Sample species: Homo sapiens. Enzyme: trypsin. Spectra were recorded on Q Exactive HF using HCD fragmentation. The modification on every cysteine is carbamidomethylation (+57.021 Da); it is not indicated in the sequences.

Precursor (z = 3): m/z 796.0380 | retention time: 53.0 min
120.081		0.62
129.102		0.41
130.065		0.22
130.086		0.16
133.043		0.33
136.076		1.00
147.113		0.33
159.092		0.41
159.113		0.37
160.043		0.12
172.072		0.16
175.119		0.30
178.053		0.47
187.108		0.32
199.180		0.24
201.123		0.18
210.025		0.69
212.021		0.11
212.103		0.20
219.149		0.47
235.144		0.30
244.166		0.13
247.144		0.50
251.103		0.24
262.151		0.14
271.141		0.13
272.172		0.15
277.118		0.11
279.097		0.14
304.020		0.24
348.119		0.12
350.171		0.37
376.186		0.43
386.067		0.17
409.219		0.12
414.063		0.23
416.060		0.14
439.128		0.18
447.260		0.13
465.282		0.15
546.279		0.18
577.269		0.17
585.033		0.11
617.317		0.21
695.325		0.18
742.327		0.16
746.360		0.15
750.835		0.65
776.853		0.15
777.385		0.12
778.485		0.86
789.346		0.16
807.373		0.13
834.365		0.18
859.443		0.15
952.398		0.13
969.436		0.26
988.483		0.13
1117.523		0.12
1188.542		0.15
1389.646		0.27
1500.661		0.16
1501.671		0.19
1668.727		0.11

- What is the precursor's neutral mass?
  2385.092 Da, found by subtracting 1.00728 from the m/z and multiplying the difference by 3.

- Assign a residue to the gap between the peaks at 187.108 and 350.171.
  Between the peaks lies a gap of 163.063, matching tyrosine (Y), for which the residue mass is 163.063.

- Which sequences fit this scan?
  - SVYVGNVDYGGSAEELEAHFSR: 0.99

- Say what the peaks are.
  120.081 imm F; 136.076 imm Y; 159.113 a2; 175.119 y1; 187.108 b2; 262.151 y2; 271.141 int VGN; 350.171 b3; 409.219 y3; 546.279 y4; 617.317 y5; 695.325 y13++; 746.360 y6; 776.853 y14++; 834.365 y15++; 859.443 y7; 969.436 y18++; 988.483 y8; 1117.523 y9; 1389.646 y13

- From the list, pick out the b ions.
  b2 and b3.

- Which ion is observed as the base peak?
  It is imm Y at m/z 136.076: the immonium ion of tyrosine.